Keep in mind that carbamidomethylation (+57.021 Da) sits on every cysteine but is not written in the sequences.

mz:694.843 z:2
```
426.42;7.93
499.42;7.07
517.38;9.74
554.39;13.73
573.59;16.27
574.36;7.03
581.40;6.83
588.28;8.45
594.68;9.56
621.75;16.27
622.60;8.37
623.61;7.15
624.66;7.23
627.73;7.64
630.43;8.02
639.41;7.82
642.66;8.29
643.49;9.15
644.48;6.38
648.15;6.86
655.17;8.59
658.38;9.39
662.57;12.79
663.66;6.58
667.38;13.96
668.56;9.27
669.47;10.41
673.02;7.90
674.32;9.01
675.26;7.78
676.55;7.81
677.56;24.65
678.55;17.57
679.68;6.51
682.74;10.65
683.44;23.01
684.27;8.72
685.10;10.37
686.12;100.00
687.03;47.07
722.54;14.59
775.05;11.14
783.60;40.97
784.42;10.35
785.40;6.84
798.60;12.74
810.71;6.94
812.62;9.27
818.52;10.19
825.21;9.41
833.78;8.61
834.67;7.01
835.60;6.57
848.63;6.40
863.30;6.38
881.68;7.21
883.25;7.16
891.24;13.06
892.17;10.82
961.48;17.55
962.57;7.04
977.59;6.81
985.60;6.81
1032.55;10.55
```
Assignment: ENLAYMIQHNR
Estimated confidence: 0.99
Alternatives: none found
Chemical formula: C59H93N19O18S; Matched intensity: 30%; Cleavages seen: 8 of 10
Annotated peaks:
```
426.42;7.93 y3
499.42;7.07 ?
517.38;9.74 ?
554.39;13.73 y4
573.59;16.27 y9^2
574.36;7.03 ?
581.40;6.83 ?
588.28;8.45 ?
594.68;9.56 ?
621.75;16.27 ?
622.60;8.37 ?
623.61;7.15 ?
624.66;7.23 ?
627.73;7.64 ?
630.43;8.02 y10^2
639.41;7.82 ?
642.66;8.29 ?
643.49;9.15 ?
644.48;6.38 ?
648.15;6.86 ?
655.17;8.59 ?
658.38;9.39 ?
662.57;12.79 ?
663.66;6.58 ?
667.38;13.96 y5
668.56;9.27 ?
669.47;10.41 ?
673.02;7.90 ?
674.32;9.01 ?
675.26;7.78 ?
676.55;7.81 ?
677.56;24.65 ?
678.55;17.57 ?
679.68;6.51 ?
682.74;10.65 ?
683.44;23.01 ?
684.27;8.72 ?
685.10;10.37 ?
686.12;100.00 precursor-H2O^2
687.03;47.07 ?
722.54;14.59 b6
775.05;11.14 ?
783.60;40.97 ?
784.42;10.35 ?
785.40;6.84 ?
798.60;12.74 y6
810.71;6.94 ?
812.62;9.27 ?
818.52;10.19 b7-NH3
825.21;9.41 ?
833.78;8.61 ?
834.67;7.01 ?
835.60;6.57 ?
848.63;6.40 ?
863.30;6.38 ?
881.68;7.21 ?
883.25;7.16 ?
891.24;13.06 ?
892.17;10.82 ?
961.48;17.55 y7
962.57;7.04 y7 iso1
977.59;6.81 ?
985.60;6.81 ?
1032.55;10.55 y8
```

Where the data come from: The origin of the sample is Magallana gigas. Sample conditions: material: gill mitochondria; extract: phosphoprotein-enriched mitochondrial proteins. The protein sample was treated with trypsin for digestion. Fragments were measured at unit resolution, so match them within 0.5 m/z.